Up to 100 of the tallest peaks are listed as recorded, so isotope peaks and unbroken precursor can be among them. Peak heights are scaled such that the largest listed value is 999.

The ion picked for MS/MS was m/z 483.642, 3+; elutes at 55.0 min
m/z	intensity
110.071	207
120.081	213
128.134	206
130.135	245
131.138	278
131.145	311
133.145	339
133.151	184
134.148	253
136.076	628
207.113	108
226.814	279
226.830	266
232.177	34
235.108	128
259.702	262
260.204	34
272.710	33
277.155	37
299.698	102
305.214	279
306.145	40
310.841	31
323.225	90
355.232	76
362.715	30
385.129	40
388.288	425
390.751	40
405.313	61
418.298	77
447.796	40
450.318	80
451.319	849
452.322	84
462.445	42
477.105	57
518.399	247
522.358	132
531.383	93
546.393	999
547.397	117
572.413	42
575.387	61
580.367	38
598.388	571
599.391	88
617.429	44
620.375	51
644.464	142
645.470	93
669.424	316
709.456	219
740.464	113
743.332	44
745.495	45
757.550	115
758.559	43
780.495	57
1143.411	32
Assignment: K(+304.21)IYAAFK(+304.21)
Estimated probability: 0.70
Precursor neutral mass: 1447.904 Da
Fragment annotation: b2 at 546.393 | y1 at 451.319 | imm(Y) at 136.076 | y2 at 598.388 | tag reporter at 133.145 | y3 at 669.424 | tag reporter at 131.145 | tag ion at 305.214 | tag reporter at 131.138 | tag reporter at 134.148 | a2 at 518.399 | tag reporter at 130.135 | b3 at 709.456 | imm(F) at 120.081 | tag reporter at 128.134 | tag reporter at 133.151 | YA internal at 235.108 | b2 13C at 547.397 | y4 at 740.464 | YA-CO internal at 207.113 | y2^2+ at 299.698 | y2 13C at 599.391 | y1 13C at 452.322 | b3^2+ at 355.232 | a1 at 405.313 | b4 at 780.495 | YAA internal at 306.145 | b4^2+ at 390.751 | IY internal at 277.155

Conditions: The digesting enzyme was trypsin. The instrument in this experiment was Orbitrap Fusion Lumos.